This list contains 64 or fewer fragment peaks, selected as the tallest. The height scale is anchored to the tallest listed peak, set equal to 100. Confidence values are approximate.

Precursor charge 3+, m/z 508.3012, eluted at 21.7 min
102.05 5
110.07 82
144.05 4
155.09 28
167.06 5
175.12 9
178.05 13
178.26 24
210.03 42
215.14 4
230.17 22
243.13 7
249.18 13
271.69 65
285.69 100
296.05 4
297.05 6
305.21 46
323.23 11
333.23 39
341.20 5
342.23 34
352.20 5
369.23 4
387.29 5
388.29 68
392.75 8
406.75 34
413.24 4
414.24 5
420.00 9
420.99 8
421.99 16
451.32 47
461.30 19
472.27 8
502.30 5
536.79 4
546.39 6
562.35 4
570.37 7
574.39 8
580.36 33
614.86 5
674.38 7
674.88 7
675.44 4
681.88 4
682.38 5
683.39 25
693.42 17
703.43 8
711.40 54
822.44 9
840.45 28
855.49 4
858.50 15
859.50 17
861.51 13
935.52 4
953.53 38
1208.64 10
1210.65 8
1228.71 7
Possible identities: {"HK[+304.2071]LEMEK[+304.2071]": "99%"}
Calculated mass: 1521.8834 Da
Intensity explained: 53%
Cleavages seen: 6 of 6
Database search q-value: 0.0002
Protein match: Nexilin (Nexn, Q7TPW1)
Organism: Mus musculus
Residues the ladder does not order: none
Labelled peaks: {"102.05": "E immonium", "110.07": "H immonium", "215.14": "LE-CO internal", "243.13": "LE internal", "285.69": "b2++", "305.21": "cleaved tag", "333.23": "b3-H2O++", "342.23": "b3++", "406.75": "b4++", "451.32": "y1", "472.27": "b5++", "502.30": "precursor-H2O+++", "536.79": "b6++", "546.39": "K[+304.2071]L internal", "562.35": "y2-H2O", "570.37": "b2", "580.36": "y2", "675.44": "K[+304.2071]LE internal", "693.42": "y6++", "711.40": "y3", "822.44": "y4-H2O", "840.45": "y4", "935.52": "y5-H2O", "953.53": "y5"}

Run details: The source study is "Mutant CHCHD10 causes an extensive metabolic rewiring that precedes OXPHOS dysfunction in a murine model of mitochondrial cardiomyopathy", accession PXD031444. Sample origin: Mus musculus. Proteolysis: trypsin. The fragmentation method was HCD, and the measurements were made on Orbitrap Fusion Lumos.